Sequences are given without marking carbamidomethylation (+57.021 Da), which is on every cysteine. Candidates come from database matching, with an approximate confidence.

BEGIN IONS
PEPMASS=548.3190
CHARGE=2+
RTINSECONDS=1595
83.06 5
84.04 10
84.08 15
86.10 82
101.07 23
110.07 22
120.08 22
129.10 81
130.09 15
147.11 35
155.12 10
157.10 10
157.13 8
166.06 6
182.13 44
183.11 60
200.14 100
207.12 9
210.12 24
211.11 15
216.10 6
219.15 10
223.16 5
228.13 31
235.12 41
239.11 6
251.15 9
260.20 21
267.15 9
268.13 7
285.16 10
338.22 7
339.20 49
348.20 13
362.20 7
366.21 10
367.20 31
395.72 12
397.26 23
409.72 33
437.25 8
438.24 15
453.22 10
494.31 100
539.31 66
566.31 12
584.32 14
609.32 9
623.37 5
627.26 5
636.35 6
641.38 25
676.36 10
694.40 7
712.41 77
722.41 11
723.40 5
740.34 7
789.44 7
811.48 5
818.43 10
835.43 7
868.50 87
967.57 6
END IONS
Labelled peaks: y1 +K (147.11), y2 +I (260.20), y3 +H (397.26), y4 +P (494.31), y5 +F (641.38), y6 +A (712.41), y7 +V (811.48), y8 +G (868.50), y9 +V (967.57), b2 +QV (228.13), b3 +G (285.16), y1-H2O (129.10), y1-NH3 (130.09), b2-H2O (210.12), b2-NH3 (211.11), b3-H2O (267.15), b3-NH3 (268.13), b4-H2O (366.21), b4-NH3 (367.20), b5-H2O (437.25), b5-NH3 (438.24), b6-H2O (584.32), b8-H2O (818.43), b8-H2O(2+) (409.72), a1 (101.07), a2 (200.14), prec-H2O(2+) (539.31), VG internal (157.10), PH-CO internal (207.12), HI-CO internal (223.16), PH internal (235.12), HI internal (251.15), PHI internal (348.20), AFPH internal (453.22), imm(Q-NH3) (84.04), imm(K-NH3) (84.08), imm(L/I) (86.10), imm(H) (110.07), imm(F) (120.08)
Plausible peptides:
* QVGVAFPHIK: 0.99
PTMs: none
Elemental formula: C52H82N14O12
Calculated monoisotopic mass: 1094.6237 Da
Precursor error: -0.2 ppm
Matched intensity: 78%
Backbone bonds with an ion: 9 of 9
Source protein: X-ray repair cross-complementing protein 5 (XRCC5, P13010)
Position in protein: 404-413
Species: Homo sapiens
Order not fixed by the main ion series: none

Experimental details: The sample was sourced from Homo sapiens. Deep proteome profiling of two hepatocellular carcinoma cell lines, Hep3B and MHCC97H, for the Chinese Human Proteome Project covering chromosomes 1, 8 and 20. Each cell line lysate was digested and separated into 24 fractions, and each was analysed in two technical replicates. Conditions of this sample: run type: fraction series; strain: Hep3B; material: cells; health: hepatocellular carcinoma; method: Q Exactive, data-dependent LC-MS/MS; fraction: fraction 10. Peptides were fragmented with HCD.